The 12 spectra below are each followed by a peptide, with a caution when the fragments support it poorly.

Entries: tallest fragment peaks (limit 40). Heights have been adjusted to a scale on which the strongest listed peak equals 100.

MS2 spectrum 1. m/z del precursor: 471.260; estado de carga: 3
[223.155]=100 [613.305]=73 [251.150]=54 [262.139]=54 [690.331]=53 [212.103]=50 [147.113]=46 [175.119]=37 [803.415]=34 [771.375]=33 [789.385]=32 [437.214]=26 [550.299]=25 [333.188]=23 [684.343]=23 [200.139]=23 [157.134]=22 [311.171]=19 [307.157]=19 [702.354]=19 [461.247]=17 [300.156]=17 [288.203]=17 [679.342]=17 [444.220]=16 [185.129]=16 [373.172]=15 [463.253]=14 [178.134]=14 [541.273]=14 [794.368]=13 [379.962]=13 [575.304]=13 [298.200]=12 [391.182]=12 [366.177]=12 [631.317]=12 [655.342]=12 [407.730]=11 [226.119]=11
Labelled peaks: 175.12 -> y1 +R, 333.19 -> y3 +AS, 461.25 -> y4 +Q, 631.32 -> y6 +S(-h2o)T, 702.35 -> y7 +A, 789.39 -> y8 +S, 185.13 -> b2 +IA, 444.22 -> y4-NH3, 613.31 -> y6-H2O, 307.16 -> y6-H2O 2+, 684.34 -> y7-H2O, 771.38 -> y8-H2O, 541.27 -> y11-H2O 2+, 157.13 -> a2, 311.17 -> internal PNV
Best candidate: IAKPNVSAS(-h2o)TQASR (prob. 45%); or IAKPNVSAST(-h2o)QASR (prob. 45%)
These differ only in where the modification sits.

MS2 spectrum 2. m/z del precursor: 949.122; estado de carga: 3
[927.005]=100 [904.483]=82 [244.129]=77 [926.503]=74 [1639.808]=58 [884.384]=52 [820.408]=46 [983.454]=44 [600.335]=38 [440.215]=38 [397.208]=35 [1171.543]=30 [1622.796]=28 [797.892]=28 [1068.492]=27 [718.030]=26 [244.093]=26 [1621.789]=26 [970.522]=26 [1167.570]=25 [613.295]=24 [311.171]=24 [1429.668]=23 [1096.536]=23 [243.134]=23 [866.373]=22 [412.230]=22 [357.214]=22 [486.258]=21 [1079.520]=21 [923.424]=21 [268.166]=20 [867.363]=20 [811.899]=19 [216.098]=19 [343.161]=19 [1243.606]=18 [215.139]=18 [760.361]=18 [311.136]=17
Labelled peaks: 412.23 -> y4, 884.38 -> y8, 983.45 -> y9 +V, 1096.54 -> y10 +L, 1243.61 -> y11 +F, 1429.67 -> y13 +GE, 1639.81 -> y15 +PI, 820.41 -> y15 2+, 1079.52 -> y20 2+, 244.13 -> b3 +SGV, 357.21 -> b4 +L, 486.26 -> b5 +E, 866.37 -> y8-H2O, 867.36 -> y8-NH3, 613.30 -> y11-H2O 2+, 1621.79 -> y15-H2O, 811.90 -> y15-NH3 2+, 1171.54 -> y21-H2O 2+, 215.14 -> internal LE-CO, 216.10 -> internal NE-CO, 243.13 -> internal LE, 244.09 -> internal NE, 268.17 -> internal PIG, 397.21 -> internal PIGE, 1622.80 -> y15-H2O 13C
Best candidate: SGVLEW(ox)C(cam)TGTVPIGEFLVNNEDGAHK (prob. 40%)

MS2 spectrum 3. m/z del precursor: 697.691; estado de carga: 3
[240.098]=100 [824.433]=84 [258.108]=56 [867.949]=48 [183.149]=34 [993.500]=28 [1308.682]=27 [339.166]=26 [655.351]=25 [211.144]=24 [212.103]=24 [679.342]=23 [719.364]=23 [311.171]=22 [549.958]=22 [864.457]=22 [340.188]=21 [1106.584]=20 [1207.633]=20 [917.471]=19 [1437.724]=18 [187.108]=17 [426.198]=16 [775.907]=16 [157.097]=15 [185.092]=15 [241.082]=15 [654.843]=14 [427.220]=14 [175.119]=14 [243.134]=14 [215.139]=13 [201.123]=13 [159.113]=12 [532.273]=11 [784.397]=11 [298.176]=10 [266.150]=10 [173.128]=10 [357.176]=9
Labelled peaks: 532.27 -> y4, 679.34 -> y5 +F, 864.46 -> y6 +K(cam), 993.50 -> y7 +E, 1106.58 -> y8 +L, 1207.63 -> y9 +T, 1308.68 -> y10 +T, 654.84 -> y10 2+, 1437.72 -> y11 +E, 719.36 -> y11 2+, 775.91 -> y12 2+ +L, 824.43 -> y13 2+ +P, 867.95 -> y14 2+ +S, 258.11 -> b2 +EQ, 357.18 -> b3 +V, 240.10 -> b2-H2O, 241.08 -> b2-NH3, 339.17 -> b3-H2O, 426.20 -> b4-H2O, 157.10 -> internal SP-CO, 159.11 -> internal VS-CO, 183.15 -> internal PL-CO, 185.09 -> internal SP, 187.11 -> internal VS, 211.14 -> internal PL, 215.14 -> internal TL, 243.13 -> internal LE, 298.18 -> internal SPL, 340.19 -> internal PLE, 427.22 -> internal SPLE
Best candidate: EQVSPLETTLEK(cam)FQQEK (prob. 75%)

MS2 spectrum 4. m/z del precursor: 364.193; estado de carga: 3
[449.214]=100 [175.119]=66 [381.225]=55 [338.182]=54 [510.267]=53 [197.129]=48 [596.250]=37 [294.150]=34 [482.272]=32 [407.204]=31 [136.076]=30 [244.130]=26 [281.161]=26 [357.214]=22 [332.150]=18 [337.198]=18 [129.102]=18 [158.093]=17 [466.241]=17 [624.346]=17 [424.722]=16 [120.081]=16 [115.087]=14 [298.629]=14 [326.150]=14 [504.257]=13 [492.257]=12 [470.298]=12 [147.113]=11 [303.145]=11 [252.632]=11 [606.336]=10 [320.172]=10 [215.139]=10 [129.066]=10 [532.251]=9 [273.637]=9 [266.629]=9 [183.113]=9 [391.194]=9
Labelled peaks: no assignments
Best candidate: unknown

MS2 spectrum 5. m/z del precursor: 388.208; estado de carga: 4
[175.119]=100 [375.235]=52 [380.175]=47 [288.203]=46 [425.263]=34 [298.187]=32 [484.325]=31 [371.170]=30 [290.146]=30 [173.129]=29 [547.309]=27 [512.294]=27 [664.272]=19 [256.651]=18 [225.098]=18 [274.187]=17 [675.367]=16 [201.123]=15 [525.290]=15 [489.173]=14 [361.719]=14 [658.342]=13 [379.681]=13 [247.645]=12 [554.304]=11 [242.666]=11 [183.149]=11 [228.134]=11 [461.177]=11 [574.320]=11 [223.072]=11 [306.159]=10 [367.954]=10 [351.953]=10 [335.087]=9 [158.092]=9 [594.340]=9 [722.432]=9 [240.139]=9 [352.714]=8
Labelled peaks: 175.12 -> y1 +R, 274.19 -> y2 +V, 375.24 -> y3 +T, 512.29 -> y4 +H, 256.65 -> y4 2+, 722.43 -> y6 +PL, 361.72 -> y6 2+, 158.09 -> y1-NH3, 247.65 -> y4-H2O 2+, 352.71 -> y6-H2O 2+
Best candidate: (cam)-MNM(ox)HKIPLHTVR (prob. 10%); or M(ox)NMHK(cam)IPLHTVR (prob. 10%); or (cam)-M(ox)NMHKIPLHTVR (prob. 5%); or M(ox)NMH(cam)KIPLHTVR (prob. 5%)
These differ only in where the modification sits.

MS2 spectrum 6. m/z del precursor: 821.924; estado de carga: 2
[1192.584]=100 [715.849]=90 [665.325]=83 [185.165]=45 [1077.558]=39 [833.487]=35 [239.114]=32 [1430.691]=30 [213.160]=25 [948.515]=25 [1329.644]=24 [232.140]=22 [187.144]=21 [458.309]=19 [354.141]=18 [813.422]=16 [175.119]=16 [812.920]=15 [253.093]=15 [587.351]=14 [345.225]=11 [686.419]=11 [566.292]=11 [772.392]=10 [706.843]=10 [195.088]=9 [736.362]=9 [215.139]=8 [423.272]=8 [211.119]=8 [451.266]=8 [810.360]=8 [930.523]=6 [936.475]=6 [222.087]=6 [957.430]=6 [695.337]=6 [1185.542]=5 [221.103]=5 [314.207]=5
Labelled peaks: 175.12 -> y1 +R, 232.14 -> y2 +G, 345.23 -> y3 +L, 458.31 -> y4 +L, 587.35 -> y5 +E, 686.42 -> y6 +V, 833.49 -> y7 +F, 948.52 -> y8 +D, 1077.56 -> y9 +E, 1192.58 -> y10 +D, 1329.64 -> y11 +H, 665.33 -> y11 2+, 1430.69 -> y12 +T, 715.85 -> y12 2+, 772.39 -> y13 2+ +I, 213.16 -> b2 +VI, 314.21 -> b3 +T, 451.27 -> b4 +H, 566.29 -> b5 +D, 695.34 -> b6 +E, 810.36 -> b7 +D, 957.43 -> b8 +F, 1185.54 -> b10 +VE, 706.84 -> y12-H2O 2+, 185.17 -> a2, 423.27 -> a4, 812.92 -> prec-H2O 2+, 187.14 -> internal IT-CO, 211.12 -> internal TH-CO, 215.14 -> internal IT, 221.10 -> internal TH-H2O, 239.11 -> internal TH, 253.09 -> internal HD, 354.14 -> internal THD, 813.42 -> prec-H2O 2+ 13C
Best candidate: VITHDEDFVELLGR (prob. 99%)

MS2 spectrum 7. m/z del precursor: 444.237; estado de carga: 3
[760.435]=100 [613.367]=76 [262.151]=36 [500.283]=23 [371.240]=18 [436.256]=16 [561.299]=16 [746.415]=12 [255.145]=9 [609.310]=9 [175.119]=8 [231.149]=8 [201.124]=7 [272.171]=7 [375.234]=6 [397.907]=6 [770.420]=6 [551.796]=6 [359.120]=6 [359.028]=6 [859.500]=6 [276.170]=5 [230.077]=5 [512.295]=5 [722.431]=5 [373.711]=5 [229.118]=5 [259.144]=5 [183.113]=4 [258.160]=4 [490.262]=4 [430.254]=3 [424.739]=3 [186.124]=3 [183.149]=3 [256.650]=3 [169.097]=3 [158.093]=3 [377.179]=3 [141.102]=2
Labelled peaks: 175.12 -> y1 +R, 262.15 -> y2 +S, 377.18 -> y3 +D, 490.26 -> y4 +L, 561.30 -> y5 +A, 746.42 -> y6 +K(cam), 373.71 -> y6 2+, 859.50 -> y7 +I, 430.25 -> y7 2+, 551.80 -> y9 2+ +NE, 609.31 -> y10 2+ +D, 229.12 -> b2 +LD, 158.09 -> y1-NH3, 201.12 -> a2, 359.12 -> internal DNE
Best candidate: LDNEIK(cam)ALDSR (prob. 90%)

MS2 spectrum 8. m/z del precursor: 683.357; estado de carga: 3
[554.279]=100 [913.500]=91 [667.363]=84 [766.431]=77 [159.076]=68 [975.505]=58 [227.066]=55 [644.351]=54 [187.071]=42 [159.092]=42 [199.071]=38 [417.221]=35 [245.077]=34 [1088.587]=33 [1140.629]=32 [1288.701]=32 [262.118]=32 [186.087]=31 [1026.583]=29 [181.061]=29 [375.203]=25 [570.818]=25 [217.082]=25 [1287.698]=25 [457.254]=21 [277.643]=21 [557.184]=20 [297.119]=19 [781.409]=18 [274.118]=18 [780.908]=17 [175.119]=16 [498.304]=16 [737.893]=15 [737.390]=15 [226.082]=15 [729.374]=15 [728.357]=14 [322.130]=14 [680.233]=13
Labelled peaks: 498.30 -> y4, 975.51 -> y8, 1088.59 -> y9 +I, 1288.70 -> y11 +TV, 187.07 -> b2 +DA, 297.12 -> b3-H2O, 159.08 -> a2, 159.09 -> immonium W
Best candidate: DAQGQFLTVIGAFW(ox)HLTK (prob. 35%)

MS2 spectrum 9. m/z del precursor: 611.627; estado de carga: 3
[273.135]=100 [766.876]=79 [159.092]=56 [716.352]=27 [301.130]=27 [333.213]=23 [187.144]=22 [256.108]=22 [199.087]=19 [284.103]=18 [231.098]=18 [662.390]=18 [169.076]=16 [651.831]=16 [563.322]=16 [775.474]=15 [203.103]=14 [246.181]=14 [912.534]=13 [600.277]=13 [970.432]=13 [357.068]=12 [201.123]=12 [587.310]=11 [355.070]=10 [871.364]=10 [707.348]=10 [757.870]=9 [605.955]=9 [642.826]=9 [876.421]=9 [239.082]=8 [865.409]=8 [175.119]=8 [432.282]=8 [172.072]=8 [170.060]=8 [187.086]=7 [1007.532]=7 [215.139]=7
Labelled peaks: 246.18 -> y2 +VK, 333.21 -> y3 +S, 432.28 -> y4 +V, 563.32 -> y5 +M, 662.39 -> y6 +V, 775.47 -> y7 +L, 912.53 -> y8 +H, 587.31 -> y10 2+ +C(cam)T, 651.83 -> y11 2+ +E, 716.35 -> y12 2+ +E, 766.88 -> y13 2+ +T, 301.13 -> b2 +NW, 642.83 -> y11-H2O 2+, 707.35 -> y12-H2O 2+, 757.87 -> y13-H2O 2+, 284.10 -> b2-NH3, 273.14 -> a2, 605.96 -> prec-NH3 3+, 203.10 -> internal TE-CO, 231.10 -> internal TE, 159.09 -> immonium W
Best candidate: NWTEEC(cam)THLVMVSVK (prob. 99%)

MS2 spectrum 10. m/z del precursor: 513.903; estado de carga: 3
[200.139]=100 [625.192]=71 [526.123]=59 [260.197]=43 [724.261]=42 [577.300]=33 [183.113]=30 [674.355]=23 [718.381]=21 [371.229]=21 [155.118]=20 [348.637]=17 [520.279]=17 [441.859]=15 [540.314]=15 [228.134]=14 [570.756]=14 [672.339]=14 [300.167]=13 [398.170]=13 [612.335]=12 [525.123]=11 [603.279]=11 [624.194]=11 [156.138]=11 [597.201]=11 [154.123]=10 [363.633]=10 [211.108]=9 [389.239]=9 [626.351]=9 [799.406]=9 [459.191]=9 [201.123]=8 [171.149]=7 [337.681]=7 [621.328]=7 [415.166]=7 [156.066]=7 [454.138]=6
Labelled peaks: 260.20 -> y2 +IK, 389.24 -> y3 +E, 520.28 -> y4 +M, 621.33 -> y5 +T, 718.38 -> y6 +P, 228.13 -> b2 +NL, 371.23 -> y3-H2O, 211.11 -> b2-NH3, 200.14 -> a2, 459.19 -> internal PTME
Best candidate: NLEDVVVPTMEIK, carrying an iron(III) ion in place of three protons (+52.911 Da) at an undetermined site (prob. 90%)

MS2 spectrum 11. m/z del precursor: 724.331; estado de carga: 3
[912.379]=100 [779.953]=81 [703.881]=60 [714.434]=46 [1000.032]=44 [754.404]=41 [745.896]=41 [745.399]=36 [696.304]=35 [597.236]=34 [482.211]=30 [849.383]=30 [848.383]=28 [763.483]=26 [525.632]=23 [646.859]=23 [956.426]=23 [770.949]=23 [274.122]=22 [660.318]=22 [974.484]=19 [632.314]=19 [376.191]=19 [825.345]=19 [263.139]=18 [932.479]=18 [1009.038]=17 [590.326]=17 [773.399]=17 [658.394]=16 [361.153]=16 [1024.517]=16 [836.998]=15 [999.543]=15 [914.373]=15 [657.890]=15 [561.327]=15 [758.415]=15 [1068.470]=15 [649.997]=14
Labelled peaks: 482.21 -> y4, 597.24 -> y5 +N(deam), 696.30 -> y6 +V, 825.35 -> y7 +E, 912.38 -> y8 +S, 1068.47 -> y10 +GV, 849.38 -> y15 2+, 274.12 -> b2 +LC(cam), 361.15 -> b3 +S, 660.32 -> b5 +LW, 773.40 -> b6 +L, 848.38 -> y8-CH4SO
Best candidate: LC(cam)SLWLENSGVSEVN(deam)GM(ox)MK (prob. 50%); or LC(cam)SLWLENSGVSEVN(deam)GMM(ox)K (prob. 50%)
These differ only in where the modification sits.

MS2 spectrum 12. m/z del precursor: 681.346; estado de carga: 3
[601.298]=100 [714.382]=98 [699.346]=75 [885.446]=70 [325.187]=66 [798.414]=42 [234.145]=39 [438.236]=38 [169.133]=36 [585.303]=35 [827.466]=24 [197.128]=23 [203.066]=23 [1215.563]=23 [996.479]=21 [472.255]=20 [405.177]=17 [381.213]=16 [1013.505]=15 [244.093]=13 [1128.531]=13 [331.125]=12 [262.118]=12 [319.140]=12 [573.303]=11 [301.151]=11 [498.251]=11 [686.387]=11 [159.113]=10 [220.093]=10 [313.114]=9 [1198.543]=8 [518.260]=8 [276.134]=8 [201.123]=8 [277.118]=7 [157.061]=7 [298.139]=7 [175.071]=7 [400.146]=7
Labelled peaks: 234.15 -> y2 +SK, 381.21 -> y3 +F, 438.24 -> y4 +G, 585.30 -> y5 +F, 699.35 -> y6 +N, 798.41 -> y7 +V, 885.45 -> y8 +S, 1013.51 -> y9 +Q, 1128.53 -> y10 +D, 1215.56 -> y11 +S, 197.13 -> b2 +PV, 325.19 -> b3 +Q, 472.26 -> b4 +F, 601.30 -> b5 +E, 714.38 -> b6 +I, 827.47 -> b7 +L, 996.48 -> y9-NH3, 498.25 -> y9-H2O 2+, 1198.54 -> y11-NH3, 169.13 -> a2, 573.30 -> a5, 686.39 -> a6, 175.07 -> internal SD-CO, 201.12 -> internal LS, 203.07 -> internal SD, 244.09 -> internal DQ, 262.12 -> internal NF, 276.13 -> internal QF, 277.12 -> internal FE, 301.15 -> internal SVN, 313.11 -> internal SDQ-H2O, 319.14 -> internal NFG, 331.13 -> internal SDQ, 405.18 -> internal QFE, 518.26 -> internal QFEI
Best candidate: PVQFEILSDQSVNFGFSK (prob. 99%)

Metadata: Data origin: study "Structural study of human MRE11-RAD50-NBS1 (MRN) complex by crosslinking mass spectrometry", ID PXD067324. Origin (species): Homo sapiens. MRN (Expi293F) with 80 bp dsDNA, ATP and ATM crosslinked with BS3, SDS-PAGE, in-gel trypsin digestion, C18 StageTips; EASY-nLC 1200 55 cm C18 column, Orbitrap Exploris 480 DDA top10, stepped HCD; xiSEARCH crosslink search. The protein sample was treated with trypsin for digestion. Which instrument? Orbitrap Exploris 480. Fragments with a clear isotope pattern were recalculated as singly charged ions.